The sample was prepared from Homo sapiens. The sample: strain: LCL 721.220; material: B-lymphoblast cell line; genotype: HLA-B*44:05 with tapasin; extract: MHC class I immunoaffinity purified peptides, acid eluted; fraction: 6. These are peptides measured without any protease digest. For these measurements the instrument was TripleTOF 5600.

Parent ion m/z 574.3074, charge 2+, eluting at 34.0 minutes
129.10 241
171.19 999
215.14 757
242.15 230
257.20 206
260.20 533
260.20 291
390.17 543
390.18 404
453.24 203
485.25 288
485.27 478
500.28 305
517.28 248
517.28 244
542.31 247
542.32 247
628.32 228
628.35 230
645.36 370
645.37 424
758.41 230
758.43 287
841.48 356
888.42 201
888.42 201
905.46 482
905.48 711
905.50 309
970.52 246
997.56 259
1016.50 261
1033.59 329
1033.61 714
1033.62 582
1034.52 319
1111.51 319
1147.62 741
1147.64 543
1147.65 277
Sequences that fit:
1) LEM[Oxidation]IQQEKL (0.99)
Modifications: oxidation on M3
Formula: C49H86N12O17S
Precursor error: +4.2 ppm
Intensity explained: 37%
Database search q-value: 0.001
Source protein: B-cell scaffold protein with ankyrin repeats (BANK1, Q8NDB2)
Location: 711-719
Order taken from the database: Q5-E7
Annotation: y2 260.20, y5 645.36, y6 758.43, y7 905.48, y7^2 453.24, y8 1034.52, b3 390.17, b7 888.42, b8 1016.50, y4-17 500.28, y5-17 628.32, y7-64 841.48, y8-64 970.52, b4-18 485.25, a2 215.14